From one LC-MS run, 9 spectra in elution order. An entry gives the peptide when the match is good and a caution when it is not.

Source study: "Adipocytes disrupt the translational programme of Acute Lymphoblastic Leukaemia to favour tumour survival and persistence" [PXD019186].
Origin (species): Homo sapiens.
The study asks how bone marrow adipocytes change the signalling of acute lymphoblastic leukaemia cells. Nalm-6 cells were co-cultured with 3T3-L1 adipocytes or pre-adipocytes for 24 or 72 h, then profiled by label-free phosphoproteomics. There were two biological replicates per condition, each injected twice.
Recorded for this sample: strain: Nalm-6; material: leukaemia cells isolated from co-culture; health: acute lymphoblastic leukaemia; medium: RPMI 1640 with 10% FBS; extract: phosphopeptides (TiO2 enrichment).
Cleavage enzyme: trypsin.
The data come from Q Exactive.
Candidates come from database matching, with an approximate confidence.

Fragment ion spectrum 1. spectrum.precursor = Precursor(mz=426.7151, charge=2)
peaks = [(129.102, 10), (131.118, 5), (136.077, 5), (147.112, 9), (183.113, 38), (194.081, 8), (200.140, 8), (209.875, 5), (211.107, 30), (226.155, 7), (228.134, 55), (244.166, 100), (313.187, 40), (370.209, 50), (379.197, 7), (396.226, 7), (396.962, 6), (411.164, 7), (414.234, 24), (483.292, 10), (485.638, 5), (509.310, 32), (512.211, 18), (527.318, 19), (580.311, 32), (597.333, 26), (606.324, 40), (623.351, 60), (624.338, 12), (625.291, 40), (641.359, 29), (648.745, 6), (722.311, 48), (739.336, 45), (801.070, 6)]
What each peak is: y1-18 (129.102); y1 (147.112); a2 (200.140); b2-17 (211.107); y2-18 (226.155); b2 (228.134); y2 (244.166); y3-98 (313.187); y3 (411.164); y4-98 (414.234); y4 (512.211); y5-98 (527.318); y5 (625.291); y6-98 (641.359); y6-17 (722.311); y6 (739.336)
ID: LNLTS[Phospho]PK
How sure: very high
Also possible: nothing close
Modifications: phosphorylation on S5 | Chemical formula: C34H62N9O14P | Calculated monoisotopic mass: 851.4154 Da | Precursor error: +0.3 ppm | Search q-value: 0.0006 | From protein: Ankyrin repeat and KH domain-containing protein 1 (ANKHD1, Q8IWZ3) | Measured neutral mass: 851.416 Da

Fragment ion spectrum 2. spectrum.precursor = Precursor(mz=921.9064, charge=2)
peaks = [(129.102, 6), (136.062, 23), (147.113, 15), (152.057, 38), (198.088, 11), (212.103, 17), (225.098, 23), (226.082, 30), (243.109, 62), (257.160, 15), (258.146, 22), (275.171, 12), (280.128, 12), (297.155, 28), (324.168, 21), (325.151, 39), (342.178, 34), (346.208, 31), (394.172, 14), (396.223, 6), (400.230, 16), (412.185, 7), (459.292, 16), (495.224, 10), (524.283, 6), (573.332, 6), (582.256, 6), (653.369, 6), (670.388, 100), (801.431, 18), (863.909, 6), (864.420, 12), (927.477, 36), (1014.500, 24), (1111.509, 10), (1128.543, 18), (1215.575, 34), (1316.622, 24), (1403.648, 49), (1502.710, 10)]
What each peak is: y1-18 (129.102); y1 (147.113); int(PN) (212.103); b2-18 (225.098); b2-17 (226.082); b2 (243.109); y2-18 (257.160); y2-17 (258.146); y2 (275.171); b3-18 (324.168); b3-17 (325.151); b3 (342.178); y3 (346.208); int(PNLA) (396.223); b4-17 (412.185); y4 (459.292); int(PNLAQ) (524.283); y5 (573.332); y6 (670.388); y7 (801.431); y9-98 (927.477); y10-98 (1014.500); y11-98 (1128.543); y12-98 (1215.575); y13-98 (1316.622); y14-98 (1403.648)
ID: QNVSTSNSGS[Phospho]MPNLAQK
How sure: moderate
Also possible: QNVSTSNS[Phospho]GSMPNLAQK [very low]
From protein: FERM domain-containing protein 4B (FRMD4B, Q9Y2L6) | Measured neutral mass: 1841.798 Da

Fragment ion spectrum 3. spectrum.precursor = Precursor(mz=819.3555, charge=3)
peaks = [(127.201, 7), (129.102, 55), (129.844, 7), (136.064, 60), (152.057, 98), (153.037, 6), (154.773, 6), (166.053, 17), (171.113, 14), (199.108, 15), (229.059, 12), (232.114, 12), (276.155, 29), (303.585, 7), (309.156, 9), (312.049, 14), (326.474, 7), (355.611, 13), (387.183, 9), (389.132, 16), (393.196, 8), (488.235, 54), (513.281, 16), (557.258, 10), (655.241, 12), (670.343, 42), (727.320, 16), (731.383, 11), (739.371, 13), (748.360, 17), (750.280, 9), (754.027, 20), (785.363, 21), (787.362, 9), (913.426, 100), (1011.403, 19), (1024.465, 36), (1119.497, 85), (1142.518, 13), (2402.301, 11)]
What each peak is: y1-18 (129.102); int(PT-28) (171.113); int(PT) (199.108); y2 (276.155); int(SGED) (389.132); y4 (488.235); y5-98 (557.258); y6-98 (670.343); b6 (731.383); y7-98 (785.363); b15(2+) (787.362); y9-98 (913.426); y9 (1011.403); b10 (1119.497)
ID: LKETC[Carbamidomethyl]VSGEDPTQGADLS[Phospho]PDEK
How sure: high
Also possible: nothing close
Modifications: carbamidomethylation on C5 and phosphorylation on S18 | Chemical formula: C97H159N26O44PS | Calculated monoisotopic mass: 2455.0462 Da | Precursor error: -0.6 ppm | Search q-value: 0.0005 | From protein: A-kinase anchor protein 12 (AKAP12, Q02952) | Measured neutral mass: 2455.045 Da

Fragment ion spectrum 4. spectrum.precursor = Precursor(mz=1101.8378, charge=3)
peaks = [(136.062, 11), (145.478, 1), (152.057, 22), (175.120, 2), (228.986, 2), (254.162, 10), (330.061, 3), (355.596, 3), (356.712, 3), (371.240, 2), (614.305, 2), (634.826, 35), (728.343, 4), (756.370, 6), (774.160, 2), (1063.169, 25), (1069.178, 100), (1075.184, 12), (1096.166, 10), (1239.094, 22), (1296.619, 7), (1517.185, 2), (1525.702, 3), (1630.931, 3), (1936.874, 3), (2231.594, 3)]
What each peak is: y1 (175.120); b2 (254.162); y6(2+) (356.712); y3 (371.240); b5-98 (614.305); y12(2+) (634.826); b6-98 (728.343); y15(2+) (756.370); prec-98(3+) (1069.178); prec-17(3+) (1096.166); y25(2+) (1296.619)
ID: RPQYS[Phospho]NPPVQGEVMEGADNQGAGEQGRPVR
How sure: high
Also possible: nothing close
Modifications: phosphorylation on S5 | Chemical formula: C133H212N45O50PS | Calculated monoisotopic mass: 3302.4888 Da | Precursor error: +0.8 ppm | From protein: Y-box-binding protein 1 (YBX1, P67809) | Measured neutral mass: 3302.492 Da

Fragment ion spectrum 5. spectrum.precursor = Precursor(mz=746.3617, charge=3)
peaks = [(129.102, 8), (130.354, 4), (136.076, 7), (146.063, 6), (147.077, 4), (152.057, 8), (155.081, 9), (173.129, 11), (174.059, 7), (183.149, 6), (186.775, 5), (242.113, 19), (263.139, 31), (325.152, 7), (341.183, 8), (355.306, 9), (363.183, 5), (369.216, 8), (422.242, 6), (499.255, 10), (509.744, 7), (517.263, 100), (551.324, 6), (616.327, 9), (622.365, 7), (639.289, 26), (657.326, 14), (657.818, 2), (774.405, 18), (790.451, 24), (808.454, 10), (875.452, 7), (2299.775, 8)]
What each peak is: y1-18 (129.102); int(PG) (155.081); a2 (173.129); int(PGS) (242.113); b4-18 (341.183); y3 (363.183); int(GTPI) (369.216); y5-18 (499.255); y5 (517.263); b6-18 (551.324); y6 (616.327); b7-18 (622.365); y14-98(2+) (657.326); y8 (774.405); b9-18 (808.454); y9 (875.452)
ID: TVGTPIASVPGS[Phospho]TNTGTVPGSEK
How sure: very low
Also possible: TVGT[Phospho]PIASVPGSTNTGTVPGSEK [very low]; TVGTPIASVPGST[Phospho]NTGTVPGSEK [very low]; T[Phospho]VGTPIASVPGSTNTGTVPGSEK [very low]
From protein: 26S proteasome non-ATPase regulatory subunit 1 (PSMD1, Q99460) | Measured neutral mass: 2236.063 Da

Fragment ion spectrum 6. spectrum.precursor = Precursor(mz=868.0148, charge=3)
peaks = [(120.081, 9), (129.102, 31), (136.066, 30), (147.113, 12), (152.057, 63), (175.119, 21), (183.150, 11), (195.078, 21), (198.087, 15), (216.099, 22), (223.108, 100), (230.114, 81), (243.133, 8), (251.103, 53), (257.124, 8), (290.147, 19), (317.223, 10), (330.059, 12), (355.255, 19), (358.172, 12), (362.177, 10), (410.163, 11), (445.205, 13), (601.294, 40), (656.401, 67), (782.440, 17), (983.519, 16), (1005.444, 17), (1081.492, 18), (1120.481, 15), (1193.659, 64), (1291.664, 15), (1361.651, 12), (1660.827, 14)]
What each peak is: y1 (175.119); a2 (223.108); b2 (251.103); y2 (290.147); y5 (601.294); y9 (1005.444); y10 (1120.481); y12 (1361.651)
ID: SYLEGS[Phospho]S[Phospho]DNQLKDSESTPVDDR
How sure: moderate
Also possible: nothing close
Measured neutral mass: 2601.023 Da

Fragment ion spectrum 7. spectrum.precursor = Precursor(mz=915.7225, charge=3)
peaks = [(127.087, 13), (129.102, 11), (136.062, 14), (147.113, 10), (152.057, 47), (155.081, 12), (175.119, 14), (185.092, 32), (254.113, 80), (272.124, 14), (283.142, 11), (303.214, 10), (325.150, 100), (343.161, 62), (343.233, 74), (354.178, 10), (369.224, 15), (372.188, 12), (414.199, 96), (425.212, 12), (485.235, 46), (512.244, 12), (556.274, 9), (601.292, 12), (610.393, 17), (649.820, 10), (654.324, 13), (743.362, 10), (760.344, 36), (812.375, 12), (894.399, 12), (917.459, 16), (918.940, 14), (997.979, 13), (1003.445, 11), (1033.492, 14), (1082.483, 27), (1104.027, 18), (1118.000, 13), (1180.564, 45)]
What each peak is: int(PG-28) (127.087); int(PG) (155.081); y1 (175.119); b2 (185.092); b3-18 (254.113); b3 (272.124); y2 (303.214); b4-18 (325.150); b4 (343.161); int(GGEK) (372.188); b5 (414.199); b6 (485.235); b7 (556.274); y13-98 (1180.564)
ID: [Acetyl]-AASAAAASAAAASAASGS[Phospho]PGPGEGS[Phospho]AGGEKR
How sure: low
Also possible: [Acetyl]-AASAAAASAAAASAAS[Phospho]GSPGPGEGS[Phospho]AGGEKR [very low]; [Acetyl]-AASAAAASAAAAS[Phospho]AASGSPGPGEGS[Phospho]AGGEKR [very low]; [Acetyl]-AASAAAAS[Phospho]AAAASAASGSPGPGEGS[Phospho]AGGEKR [very low]
From protein: Transcription intermediary factor 1-beta (TRIM28, Q13263) | Measured neutral mass: 2744.146 Da

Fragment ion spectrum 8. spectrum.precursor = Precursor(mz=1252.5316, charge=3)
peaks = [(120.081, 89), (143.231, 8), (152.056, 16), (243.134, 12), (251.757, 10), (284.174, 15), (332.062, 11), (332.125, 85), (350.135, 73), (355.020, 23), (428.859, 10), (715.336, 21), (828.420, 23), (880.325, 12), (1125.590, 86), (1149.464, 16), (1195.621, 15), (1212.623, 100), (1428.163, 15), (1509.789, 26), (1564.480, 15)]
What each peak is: no ion series assigned
ID: unknown
Measured neutral mass: 3754.573 Da

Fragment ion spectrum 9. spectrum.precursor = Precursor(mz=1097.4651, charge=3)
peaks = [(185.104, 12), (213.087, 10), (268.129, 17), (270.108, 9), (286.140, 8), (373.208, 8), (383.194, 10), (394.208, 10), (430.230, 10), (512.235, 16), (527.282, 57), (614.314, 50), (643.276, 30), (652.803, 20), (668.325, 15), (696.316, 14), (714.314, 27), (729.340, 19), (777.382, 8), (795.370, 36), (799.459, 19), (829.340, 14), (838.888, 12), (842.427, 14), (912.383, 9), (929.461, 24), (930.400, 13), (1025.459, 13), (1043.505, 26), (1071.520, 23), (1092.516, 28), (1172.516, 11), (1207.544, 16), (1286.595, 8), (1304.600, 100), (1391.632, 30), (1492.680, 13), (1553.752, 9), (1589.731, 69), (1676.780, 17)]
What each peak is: int(PD) (213.087); int(SPT-18) (268.129); int(SPT) (286.140); y3 (373.208); b4-98 (383.194); y4 (430.230); b5-98 (512.235); y5 (527.282); y6 (614.314); b6-98 (643.276); y12(2+) (652.803); y13(2+) (696.316); b7-98 (714.314); y7 (729.340); y15(2+) (795.370); b8-98 (829.340); y16(2+) (838.888); y8 (842.427); y9 (929.461); y10 (1092.516); b11-98 (1172.516); y11 (1207.544); y12-18 (1286.595); y12 (1304.600); y13 (1391.632); y14 (1492.680); y15 (1589.731)
ID: ALS[Phospho]EEMADTLEEGSASPTSPDYSLDSPGPEK
How sure: very high
Also possible: nothing close
Modifications: phosphorylation on S3 | Chemical formula: C134H209N32O60PS | Calculated monoisotopic mass: 3289.3745 Da | Precursor error: -0.3 ppm | From protein: SAM and SH3 domain-containing protein 3 (SASH3, O75995) | Measured neutral mass: 3289.373 Da